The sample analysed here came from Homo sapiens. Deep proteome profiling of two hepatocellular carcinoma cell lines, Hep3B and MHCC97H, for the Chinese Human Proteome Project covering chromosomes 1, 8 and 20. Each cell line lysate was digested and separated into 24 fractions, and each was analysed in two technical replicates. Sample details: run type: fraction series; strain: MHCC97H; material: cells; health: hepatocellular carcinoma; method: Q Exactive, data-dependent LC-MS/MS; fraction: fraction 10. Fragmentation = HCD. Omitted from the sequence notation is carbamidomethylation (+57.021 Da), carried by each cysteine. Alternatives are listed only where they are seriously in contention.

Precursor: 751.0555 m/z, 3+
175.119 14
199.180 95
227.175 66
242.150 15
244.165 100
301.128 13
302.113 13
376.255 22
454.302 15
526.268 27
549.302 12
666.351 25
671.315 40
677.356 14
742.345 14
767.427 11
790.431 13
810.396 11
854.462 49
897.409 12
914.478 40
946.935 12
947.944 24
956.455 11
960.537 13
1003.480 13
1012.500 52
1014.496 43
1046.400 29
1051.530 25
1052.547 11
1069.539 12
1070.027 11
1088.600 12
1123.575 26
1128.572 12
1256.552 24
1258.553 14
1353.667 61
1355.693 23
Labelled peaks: 199.180 (a(2)), 227.175 (b(2)), 242.150 (internal IQ), 301.128 (internal YH), 376.255 (y(3)), 767.427 (y(6)), 810.396 (y(13)++), 854.462 (y(7)), 946.935 (y(15)-H2O++), 1003.480 (y(16)-H2O++), 1012.500 (y(16)++), 1014.496 (y(8)), 1123.575 (b(9)), 1353.667 (y(11))
Suggested sequence: LLIQYHEPELCSYLDTKK isolated at M+1 (very likely, 90%)
Molecular formula: C102H160N24O31S | Calculated mass: 2249.1402 Da | Share of listed intensity explained: 47% | Bonds covered: 8 of 17 | Protein: TBC1 domain family member 23 (TBC1D23, Q9NUY8) | Protein positions: 173-190 | Species: Homo sapiens | Order not fixed by the main ion series: I3-Y5, H6-E7, P8-E9, Y13-D15, T16-K18